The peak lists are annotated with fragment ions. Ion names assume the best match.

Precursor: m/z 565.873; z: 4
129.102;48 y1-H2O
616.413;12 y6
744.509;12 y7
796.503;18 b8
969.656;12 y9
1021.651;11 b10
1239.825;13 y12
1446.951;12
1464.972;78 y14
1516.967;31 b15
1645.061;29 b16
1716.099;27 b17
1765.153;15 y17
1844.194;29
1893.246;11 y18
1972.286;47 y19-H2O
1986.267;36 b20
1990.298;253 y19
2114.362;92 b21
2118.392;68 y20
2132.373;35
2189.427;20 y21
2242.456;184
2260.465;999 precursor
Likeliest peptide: AAKPKTAKPKAAKPKKAAAKKK, probability 99%
Calculated mass: 2259.4631 Da
Explained intensity: 88%
Source protein: Histone H1.4 (H1-4, P10412)
Residues: 198-219
Species: Homo sapiens
Observed mass: 2259.463 Da
Order taken from the database: T6-K8, P9-K10, A11-K13, P14-K15, A18-K20

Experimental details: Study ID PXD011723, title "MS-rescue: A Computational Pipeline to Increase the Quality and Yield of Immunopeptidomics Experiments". Sample source (organism): Homo sapiens. Conditions of this sample: strain: Jurkat; material: cells; health: T-cell acute lymphoblastic leukemia; treatment: lysis with sodium deoxycholate; dose: 0.25% (w/v); extract: HLA class I immunoprecipitation (W6/32); fraction: pooled even fractions. No digest: the peptides were measured without adding a protease. Mass spectrometer used: Orbitrap Fusion Lumos.